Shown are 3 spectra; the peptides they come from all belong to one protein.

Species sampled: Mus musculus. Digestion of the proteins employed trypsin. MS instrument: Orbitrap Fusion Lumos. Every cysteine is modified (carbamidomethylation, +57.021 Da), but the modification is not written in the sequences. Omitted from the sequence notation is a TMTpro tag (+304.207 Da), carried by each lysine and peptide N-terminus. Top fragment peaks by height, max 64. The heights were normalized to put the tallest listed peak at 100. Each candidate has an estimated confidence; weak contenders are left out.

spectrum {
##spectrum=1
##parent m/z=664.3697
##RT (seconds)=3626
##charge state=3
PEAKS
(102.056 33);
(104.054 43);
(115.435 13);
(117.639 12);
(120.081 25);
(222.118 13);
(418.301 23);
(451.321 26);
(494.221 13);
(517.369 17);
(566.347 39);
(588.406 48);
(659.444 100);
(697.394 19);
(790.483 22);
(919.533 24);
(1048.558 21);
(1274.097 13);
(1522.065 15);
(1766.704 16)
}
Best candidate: LVAAMEEVFMDK, high
Fragment matches:
102.056,immonium E
104.054,immonium M
120.081,immonium F
418.301,b1
451.321,y1
517.369,b2
566.347,y2
588.406,b3
659.444,b4
697.394,y3
790.483,b5
919.533,b6
1048.558,b7

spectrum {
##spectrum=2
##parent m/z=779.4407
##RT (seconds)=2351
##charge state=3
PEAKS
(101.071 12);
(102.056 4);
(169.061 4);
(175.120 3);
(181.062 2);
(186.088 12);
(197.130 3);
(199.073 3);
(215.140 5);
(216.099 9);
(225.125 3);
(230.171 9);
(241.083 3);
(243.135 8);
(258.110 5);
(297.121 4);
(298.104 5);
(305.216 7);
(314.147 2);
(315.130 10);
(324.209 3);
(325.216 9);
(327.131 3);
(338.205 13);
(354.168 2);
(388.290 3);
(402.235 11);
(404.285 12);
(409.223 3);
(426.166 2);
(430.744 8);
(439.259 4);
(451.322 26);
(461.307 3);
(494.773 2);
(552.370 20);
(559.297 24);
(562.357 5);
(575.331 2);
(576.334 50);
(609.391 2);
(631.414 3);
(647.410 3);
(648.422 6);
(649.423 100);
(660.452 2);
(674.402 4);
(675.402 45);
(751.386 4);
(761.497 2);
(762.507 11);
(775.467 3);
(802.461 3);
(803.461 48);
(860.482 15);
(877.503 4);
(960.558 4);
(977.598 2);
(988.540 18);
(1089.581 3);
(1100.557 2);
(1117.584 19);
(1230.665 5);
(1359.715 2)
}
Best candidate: VGDVQGQELESQLPTK, high
Fragment matches:
101.071,immonium Q
102.056,immonium E
186.088,int. QG
215.140,int. EL-CO
216.099,int. SQ
225.125,int. EL-H2O
243.135,int. EL
258.110,int. QE
297.121,int. GQE-H2O
305.216,tag ion
314.147,int. QGQ
315.130,int. GQE
325.216,y3^2
404.285,b1
451.322,y1
461.307,b2
552.370,y2
576.334,b3
631.414,y3-H2O
647.410,a4
649.423,y3
675.402,b4
762.507,y4
775.467,a5
803.461,b5
860.482,b6
977.598,y6
988.540,b7
1100.557,b8-NH3
1117.584,b8
1230.665,b9
1359.715,b10

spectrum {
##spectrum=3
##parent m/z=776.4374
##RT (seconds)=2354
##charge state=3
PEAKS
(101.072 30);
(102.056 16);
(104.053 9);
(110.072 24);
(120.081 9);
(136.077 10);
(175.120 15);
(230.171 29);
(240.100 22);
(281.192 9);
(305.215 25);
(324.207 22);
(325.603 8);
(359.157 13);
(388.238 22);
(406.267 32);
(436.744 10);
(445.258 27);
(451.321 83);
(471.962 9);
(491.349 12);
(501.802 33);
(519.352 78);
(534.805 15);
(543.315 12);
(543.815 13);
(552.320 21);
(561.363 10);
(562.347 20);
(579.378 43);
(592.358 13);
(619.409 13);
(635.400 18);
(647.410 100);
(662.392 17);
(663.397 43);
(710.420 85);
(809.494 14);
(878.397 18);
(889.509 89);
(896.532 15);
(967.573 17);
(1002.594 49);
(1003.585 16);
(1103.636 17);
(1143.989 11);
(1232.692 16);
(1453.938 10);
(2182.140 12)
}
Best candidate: TIQQNITEQASVMQK, high
Fragment matches:
101.072,immonium Q
102.056,immonium E
104.053,immonium M
305.215,tag ion
359.157,int. TEQ
406.267,b1
451.321,y1
491.349,a2
519.352,b2
562.347,y2-NH3
579.378,y2
619.409,a3
647.410,b3
710.420,y3
809.494,y4
889.509,b5
896.532,y5
967.573,y6
1002.594,b6
1103.636,b7
1232.692,b8

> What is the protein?
Deubiquitinating protein VCPIP1 (Vcpip1, Q8CDG3).

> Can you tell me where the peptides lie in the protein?
LVAAMEEVFMDK (412-423), VGDVQGQELESQLPTK (675-690), TIQQNITEQASVMQK (714-728).

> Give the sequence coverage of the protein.
Coverage by residue: 43 of 1220 (4%).